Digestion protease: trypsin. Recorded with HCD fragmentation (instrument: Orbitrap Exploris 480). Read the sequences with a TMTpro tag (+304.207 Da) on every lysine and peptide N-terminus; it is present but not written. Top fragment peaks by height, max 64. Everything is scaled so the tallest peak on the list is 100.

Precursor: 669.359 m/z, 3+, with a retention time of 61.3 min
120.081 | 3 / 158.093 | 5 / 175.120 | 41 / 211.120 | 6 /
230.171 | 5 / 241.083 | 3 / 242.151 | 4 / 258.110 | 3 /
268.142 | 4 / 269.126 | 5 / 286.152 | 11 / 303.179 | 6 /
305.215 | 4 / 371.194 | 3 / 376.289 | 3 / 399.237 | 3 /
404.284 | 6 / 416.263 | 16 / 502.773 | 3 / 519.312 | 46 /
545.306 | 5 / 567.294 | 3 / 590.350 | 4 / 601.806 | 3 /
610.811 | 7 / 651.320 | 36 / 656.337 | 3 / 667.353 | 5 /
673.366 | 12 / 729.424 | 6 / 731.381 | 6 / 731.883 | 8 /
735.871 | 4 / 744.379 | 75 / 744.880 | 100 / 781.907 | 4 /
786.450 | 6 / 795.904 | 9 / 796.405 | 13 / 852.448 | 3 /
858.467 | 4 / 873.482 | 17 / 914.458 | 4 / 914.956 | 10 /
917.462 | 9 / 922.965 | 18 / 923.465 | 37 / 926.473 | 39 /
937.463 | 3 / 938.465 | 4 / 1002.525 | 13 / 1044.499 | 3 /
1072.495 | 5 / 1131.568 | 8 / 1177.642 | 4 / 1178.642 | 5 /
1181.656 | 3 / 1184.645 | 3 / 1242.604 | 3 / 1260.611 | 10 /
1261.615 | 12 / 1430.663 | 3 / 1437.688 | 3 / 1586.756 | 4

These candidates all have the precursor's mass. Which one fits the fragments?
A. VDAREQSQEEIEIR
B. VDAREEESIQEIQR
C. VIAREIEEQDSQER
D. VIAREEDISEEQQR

B, sequence VDAREEESIQEIQR.

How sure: 0.99
Matched peaks: 158.093 y1-NH3; 175.120 y1; 242.151 int. IQ; 258.110 int. QE; 286.152 y2-NH3; 303.179 y2; 305.215 intact tag; 371.194 int. IQE; 376.289 a1; 399.237 y3-NH3; 404.284 b1; 416.263 y3; 502.773 b6^2+; 519.312 b2; 545.306 y4; 567.294 b7^2+; 590.350 b3; 601.806 b8-H2O^2+; 610.811 b8^2+; 656.337 y5-NH3; 667.353 b9^2+; 673.366 y5; 729.424 b4-NH3; 731.381 b10^2+; 731.883 b10^2+ 13C; 735.871 y12-NH3^2+; 744.379 y12^2+; 744.880 y12^2+ 13C; 786.450 y6; 795.904 b11^2+; 796.405 b11^2+ 13C; 852.448 b12^2+; 858.467 b5-NH3; 873.482 y7; 1002.525 y8; 1131.568 y9; 1242.604 y10-H2O; 1260.611 y10; 1261.615 y10 13C